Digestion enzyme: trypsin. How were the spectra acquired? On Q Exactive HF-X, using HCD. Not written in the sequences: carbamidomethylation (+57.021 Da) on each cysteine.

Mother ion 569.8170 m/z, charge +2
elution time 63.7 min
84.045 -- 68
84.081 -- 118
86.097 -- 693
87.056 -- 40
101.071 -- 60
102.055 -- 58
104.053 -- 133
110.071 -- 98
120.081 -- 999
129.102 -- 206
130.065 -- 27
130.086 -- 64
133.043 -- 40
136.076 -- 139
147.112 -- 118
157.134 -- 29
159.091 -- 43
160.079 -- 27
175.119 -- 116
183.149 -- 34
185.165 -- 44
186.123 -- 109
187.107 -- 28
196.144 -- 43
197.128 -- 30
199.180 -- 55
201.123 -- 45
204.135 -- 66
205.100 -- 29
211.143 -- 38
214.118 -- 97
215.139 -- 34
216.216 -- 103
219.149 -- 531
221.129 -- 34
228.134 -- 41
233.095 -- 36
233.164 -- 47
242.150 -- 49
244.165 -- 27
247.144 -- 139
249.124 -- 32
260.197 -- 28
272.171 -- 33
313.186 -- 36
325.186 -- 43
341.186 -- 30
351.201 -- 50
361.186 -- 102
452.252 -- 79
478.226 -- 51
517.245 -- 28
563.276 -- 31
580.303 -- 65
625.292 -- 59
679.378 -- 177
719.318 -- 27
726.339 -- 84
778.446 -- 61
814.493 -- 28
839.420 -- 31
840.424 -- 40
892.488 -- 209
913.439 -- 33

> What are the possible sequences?
FVNVVQTFGK, probability 0.99

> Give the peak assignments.
147.112: y(1), 204.135: y(2), 351.201: y(3), 452.252: y(4), 580.303: y(5), 679.378: y(6), 778.446: y(7), 892.488: y(8), 247.144: b(2), 361.186: b(3), 129.102: y(1)-H2O, 130.086: y(1)-NH3, 186.123: y(2)-H2O, 187.107: y(2)-NH3, 563.276: y(5)-NH3, 219.149: a(2), 214.118: internal-VN, 221.129: internal-TF-CO, 228.134: internal-VQ, 249.124: internal-TF, 313.186: internal-VNV, 84.045: Q-NH3 immonium, 84.081: K-NH3 immonium, 87.056: N immonium, 101.071: Q immonium, 120.081: F immonium

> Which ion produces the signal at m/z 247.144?
The peak at m/z 247.144 is assigned to b(2), which represents the first 2 residues (FV), charge 1+.

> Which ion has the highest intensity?
m/z 120.081 represents F immonium, namely the immonium ion of phenylalanine.